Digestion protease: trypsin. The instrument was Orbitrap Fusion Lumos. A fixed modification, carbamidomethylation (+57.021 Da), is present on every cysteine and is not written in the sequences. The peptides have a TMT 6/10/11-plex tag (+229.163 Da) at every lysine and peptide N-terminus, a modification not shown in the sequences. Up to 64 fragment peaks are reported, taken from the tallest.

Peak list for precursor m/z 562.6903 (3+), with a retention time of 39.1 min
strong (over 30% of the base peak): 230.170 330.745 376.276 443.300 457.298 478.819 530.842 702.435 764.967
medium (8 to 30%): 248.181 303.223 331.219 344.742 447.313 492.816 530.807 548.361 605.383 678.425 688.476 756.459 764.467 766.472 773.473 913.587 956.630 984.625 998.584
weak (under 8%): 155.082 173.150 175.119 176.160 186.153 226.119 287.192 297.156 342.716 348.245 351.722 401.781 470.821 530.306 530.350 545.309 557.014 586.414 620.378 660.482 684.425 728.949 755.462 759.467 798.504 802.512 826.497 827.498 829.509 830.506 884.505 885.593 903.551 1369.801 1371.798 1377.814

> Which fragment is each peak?
intact tag 230.17, y5 702.44, b4++ 457.30, y1 376.28, b5++ 492.82, b2++ 344.74, y4 605.38, y8 998.58, y6 773.47, y2 447.31, b4 913.59, b1 331.22, b2 688.48, a5 956.63, y3 548.36, b5 984.63, y9++ 678.43, a1 303.22, internal PQ 226.12, a4 885.59, y6-H2O 755.46, y5++ 351.72, y3-H2O 530.35, a2 660.48, internal PQA 297.16, y5-H2O 684.43, internal PG 155.08, prec-NH3+++ 557.01, y5-H2O++ 342.72, b8++ 620.38, y7-NH3 884.51

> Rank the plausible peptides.
TKPQAPGTAK [secure]